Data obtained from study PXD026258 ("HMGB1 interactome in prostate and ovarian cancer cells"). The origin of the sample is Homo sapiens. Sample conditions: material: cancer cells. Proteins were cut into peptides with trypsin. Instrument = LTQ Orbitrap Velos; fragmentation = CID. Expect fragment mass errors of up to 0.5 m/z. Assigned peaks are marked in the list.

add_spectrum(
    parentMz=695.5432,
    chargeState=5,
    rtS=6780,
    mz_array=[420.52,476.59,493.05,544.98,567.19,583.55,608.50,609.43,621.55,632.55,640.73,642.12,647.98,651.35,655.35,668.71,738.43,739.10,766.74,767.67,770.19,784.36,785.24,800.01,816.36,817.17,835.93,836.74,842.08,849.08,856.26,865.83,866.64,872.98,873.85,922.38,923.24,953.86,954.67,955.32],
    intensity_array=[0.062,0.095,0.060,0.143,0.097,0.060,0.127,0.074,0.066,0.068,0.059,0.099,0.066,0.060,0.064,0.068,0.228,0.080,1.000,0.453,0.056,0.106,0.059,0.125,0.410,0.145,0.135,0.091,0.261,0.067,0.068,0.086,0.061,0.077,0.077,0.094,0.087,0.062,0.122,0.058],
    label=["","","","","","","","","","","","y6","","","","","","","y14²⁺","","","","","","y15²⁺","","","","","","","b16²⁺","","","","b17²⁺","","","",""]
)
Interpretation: FQSSAVM[+15.9949]ALQEASEAYLVGLFEDTNLCAIHAK with an M+1 precursor (0.30) or FQSSAVM[+15.9949]ALQEASEAYLVGLFEDTN[+0.9840]LCAIHAK (0.20)
Observed mass: 3472.680 Da (M+1 peak)